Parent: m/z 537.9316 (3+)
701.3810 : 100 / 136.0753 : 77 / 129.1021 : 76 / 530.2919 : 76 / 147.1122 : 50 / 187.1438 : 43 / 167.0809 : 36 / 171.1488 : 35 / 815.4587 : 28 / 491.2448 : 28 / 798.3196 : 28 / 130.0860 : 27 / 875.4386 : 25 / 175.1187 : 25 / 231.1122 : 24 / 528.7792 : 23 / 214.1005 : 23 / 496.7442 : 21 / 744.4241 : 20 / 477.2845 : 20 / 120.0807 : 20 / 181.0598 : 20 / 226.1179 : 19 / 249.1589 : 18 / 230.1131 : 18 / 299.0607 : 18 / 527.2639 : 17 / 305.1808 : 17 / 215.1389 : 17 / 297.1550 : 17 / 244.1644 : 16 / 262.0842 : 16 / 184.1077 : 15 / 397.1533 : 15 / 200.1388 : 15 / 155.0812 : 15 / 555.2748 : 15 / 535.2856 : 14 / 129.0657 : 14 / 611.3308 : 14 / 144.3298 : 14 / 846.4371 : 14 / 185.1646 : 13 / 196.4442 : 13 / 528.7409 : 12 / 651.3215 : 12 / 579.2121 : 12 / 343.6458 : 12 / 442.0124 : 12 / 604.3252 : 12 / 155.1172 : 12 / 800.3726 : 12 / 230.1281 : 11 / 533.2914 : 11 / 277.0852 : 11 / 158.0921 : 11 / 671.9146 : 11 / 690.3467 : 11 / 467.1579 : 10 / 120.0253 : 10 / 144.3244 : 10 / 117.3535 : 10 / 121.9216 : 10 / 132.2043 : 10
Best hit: NM[Oxidation]EGVQHVPLTQDK
Chance of being right: 99%
Modifications: oxidation on M2; Chemical formula: C67H110N20O24S; Explained intensity: 24%; Neutral mass: 1610.773 Da; Order taken from the database: N1-M2, G4-V5, Q6-V8, T11-D13
Peak identities:
701.3810 : 100 = y6 / 136.0753 : 77 = ? / 129.1021 : 76 = y1-H2O / 530.2919 : 76 = ? / 147.1122 : 50 = y1 / 187.1438 : 43 = ? / 167.0809 : 36 = ? / 171.1488 : 35 = ? / 815.4587 : 28 = ? / 491.2448 : 28 = y4 / 798.3196 : 28 = ? / 130.0860 : 27 = y1-NH3 / 875.4386 : 25 = ? / 175.1187 : 25 = ? / 231.1122 : 24 = ? / 528.7792 : 23 = ? / 214.1005 : 23 = ? / 496.7442 : 21 = ? / 744.4241 : 20 = ? / 477.2845 : 20 = ? / 120.0807 : 20 = ? / 181.0598 : 20 = ? / 226.1179 : 19 = ? / 249.1589 : 18 = ? / 230.1131 : 18 = ? / 299.0607 : 18 = ? / 527.2639 : 17 = ? / 305.1808 : 17 = ? / 215.1389 : 17 = ? / 297.1550 : 17 = ? / 244.1644 : 16 = ? / 262.0842 : 16 = b2 / 184.1077 : 15 = ? / 397.1533 : 15 = ? / 200.1388 : 15 = ? / 155.0812 : 15 = ? / 555.2748 : 15 = ? / 535.2856 : 14 = ? / 129.0657 : 14 = ? / 611.3308 : 14 = y11^2 / 144.3298 : 14 = ? / 846.4371 : 14 = ? / 185.1646 : 13 = ? / 196.4442 : 13 = ? / 528.7409 : 12 = ? / 651.3215 : 12 = ? / 579.2121 : 12 = ? / 343.6458 : 12 = ? / 442.0124 : 12 = ? / 604.3252 : 12 = y5 / 155.1172 : 12 = ? / 800.3726 : 12 = ? / 230.1281 : 11 = ? / 533.2914 : 11 = y9^2 / 277.0852 : 11 = ? / 158.0921 : 11 = ? / 671.9146 : 11 = ? / 690.3467 : 11 = ? / 467.1579 : 10 = ? / 120.0253 : 10 = ? / 144.3244 : 10 = ? / 117.3535 : 10 = ? / 121.9216 : 10 = ? / 132.2043 : 10 = ?

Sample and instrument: Sample origin: Sparus aurata. Experimental condition: material: skin mucus; treatment: hypoxia. Proteins were cut into peptides with trypsin. The instrument in this experiment was Q Exactive.